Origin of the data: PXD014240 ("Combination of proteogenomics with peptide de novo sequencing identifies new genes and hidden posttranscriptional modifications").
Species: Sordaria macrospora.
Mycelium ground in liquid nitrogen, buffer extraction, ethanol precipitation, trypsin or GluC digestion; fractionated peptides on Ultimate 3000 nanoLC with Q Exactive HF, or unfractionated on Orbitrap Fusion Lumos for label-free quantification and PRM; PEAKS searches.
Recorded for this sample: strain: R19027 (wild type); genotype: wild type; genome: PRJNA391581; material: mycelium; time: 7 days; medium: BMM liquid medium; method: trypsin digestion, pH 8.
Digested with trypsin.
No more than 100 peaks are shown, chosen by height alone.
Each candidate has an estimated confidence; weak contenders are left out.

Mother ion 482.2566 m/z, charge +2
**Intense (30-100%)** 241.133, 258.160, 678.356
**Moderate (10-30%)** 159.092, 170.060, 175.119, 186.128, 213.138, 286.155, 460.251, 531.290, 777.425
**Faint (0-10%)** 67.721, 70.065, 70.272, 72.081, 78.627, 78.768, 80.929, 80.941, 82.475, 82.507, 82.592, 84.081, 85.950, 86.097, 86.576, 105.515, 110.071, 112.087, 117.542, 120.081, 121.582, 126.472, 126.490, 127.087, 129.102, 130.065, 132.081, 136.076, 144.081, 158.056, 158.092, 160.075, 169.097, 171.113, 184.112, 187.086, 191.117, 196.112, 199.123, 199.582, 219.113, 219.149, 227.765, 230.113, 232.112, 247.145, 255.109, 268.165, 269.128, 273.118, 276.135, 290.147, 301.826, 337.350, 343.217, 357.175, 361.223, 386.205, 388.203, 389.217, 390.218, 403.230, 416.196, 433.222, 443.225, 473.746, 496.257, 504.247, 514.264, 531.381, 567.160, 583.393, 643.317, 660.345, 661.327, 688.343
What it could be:
1) WVFAGLDR, almost certain
Chemical formula: C46H66N12O11
Precursor mass error: +1.3 ppm
Bonds covered: 7 of 7
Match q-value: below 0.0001
Order taken from the database: none
Fragment ions: 72.081 immonium V | 86.097 immonium L/I | 112.087 immonium R-NH3 | 120.081 immonium F | 158.092 y1-NH3 | 159.092 immonium W | 171.113 GL internal | 175.119 y1 | 191.117 FA-CO internal | 219.113 FA internal | 219.149 VF-CO internal | 247.145 VF internal | 258.160 a2 | 273.118 y2-NH3 | 276.135 FAG internal | 286.155 b2 | 290.147 y2 | 357.175 AGLD internal | 386.205 y3-NH3 | 389.217 y7^2+ | 403.230 y3 | 433.222 b3 | 443.225 y4-NH3 | 460.251 y4 | 473.746 precursor-NH3^2+ | 514.264 y5-NH3 | 531.290 y5 | 660.345 y6-H2O | 661.327 y6-NH3 | 678.356 y6 | 777.425 y7